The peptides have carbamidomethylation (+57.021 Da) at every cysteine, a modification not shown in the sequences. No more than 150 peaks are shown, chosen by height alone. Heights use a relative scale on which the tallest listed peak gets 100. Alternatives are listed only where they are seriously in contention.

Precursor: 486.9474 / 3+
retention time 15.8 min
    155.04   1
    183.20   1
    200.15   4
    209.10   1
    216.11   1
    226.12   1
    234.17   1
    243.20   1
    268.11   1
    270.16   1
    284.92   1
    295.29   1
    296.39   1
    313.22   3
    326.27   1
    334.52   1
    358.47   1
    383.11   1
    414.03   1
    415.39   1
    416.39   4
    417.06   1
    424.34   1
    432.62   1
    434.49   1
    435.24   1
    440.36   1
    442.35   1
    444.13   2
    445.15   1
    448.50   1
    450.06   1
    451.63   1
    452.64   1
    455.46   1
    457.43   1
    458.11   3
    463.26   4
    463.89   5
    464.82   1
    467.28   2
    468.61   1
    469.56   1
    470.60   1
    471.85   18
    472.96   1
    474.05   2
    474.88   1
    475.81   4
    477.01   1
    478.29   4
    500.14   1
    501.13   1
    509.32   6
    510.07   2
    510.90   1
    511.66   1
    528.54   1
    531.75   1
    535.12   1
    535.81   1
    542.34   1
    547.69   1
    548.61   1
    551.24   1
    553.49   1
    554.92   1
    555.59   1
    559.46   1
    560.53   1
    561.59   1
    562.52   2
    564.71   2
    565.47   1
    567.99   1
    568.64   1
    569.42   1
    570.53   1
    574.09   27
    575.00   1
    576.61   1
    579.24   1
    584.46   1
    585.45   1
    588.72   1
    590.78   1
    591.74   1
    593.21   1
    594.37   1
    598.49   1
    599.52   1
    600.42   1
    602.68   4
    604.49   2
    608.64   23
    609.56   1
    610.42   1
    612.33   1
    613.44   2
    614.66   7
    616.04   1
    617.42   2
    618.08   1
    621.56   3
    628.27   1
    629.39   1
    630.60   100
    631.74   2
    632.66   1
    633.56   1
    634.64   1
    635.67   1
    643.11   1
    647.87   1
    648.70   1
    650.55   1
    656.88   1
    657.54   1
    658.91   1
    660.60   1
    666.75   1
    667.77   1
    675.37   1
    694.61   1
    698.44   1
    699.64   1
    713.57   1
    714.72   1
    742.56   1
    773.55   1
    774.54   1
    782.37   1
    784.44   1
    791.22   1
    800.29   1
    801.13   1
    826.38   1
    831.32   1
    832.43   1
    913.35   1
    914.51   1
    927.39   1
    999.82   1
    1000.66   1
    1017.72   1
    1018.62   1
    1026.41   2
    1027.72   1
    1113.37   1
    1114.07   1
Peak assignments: 509.32 y9(2+) | 574.09 y10(2+) +E | 630.60 y11(2+) +I | 200.15 b2 +AK | 313.22 b3 +I | 613.44 b11(2+) | 564.71 y10-18(2+) | 621.56 y11-18(2+)
Suggested sequence: AKIEADRLQTVSK (prob. 0.99)
PTMs: none; Molecular formula: C62H111N19O21; Calculated mass: 1457.8202 Da; Mass error: +0.1 ppm; Backbone bonds with an ion: 4 of 12; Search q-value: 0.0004; Measured neutral mass: 1457.820 Da

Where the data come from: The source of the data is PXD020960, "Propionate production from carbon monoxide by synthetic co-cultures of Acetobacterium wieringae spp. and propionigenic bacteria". Species in the dataset: Acetobacterium wieringae and Anaerotignum neopropionicum DSM 3847. Experimental condition: strain: Acetobacterium wieringae strain JM + Anaerotignum neopropionicum DSM 3847; material: cell pellet; treatment: carbon monoxide with 20 mM acetate; medium: basal medium with 1 mM formate, 0.1 g/L yeast extract, 20 mM acetate, CO/N2/CO2 (50:30:20) headspace; time: day 15; extract: SDS lysate, in-gel trypsin digest; fraction: gel slice 2. The proteins were cleaved with trypsin. The peptide ions were fragmented by CID; the mass spectrometer was LTQ Orbitrap. Fragment tolerance: 0.5 m/z.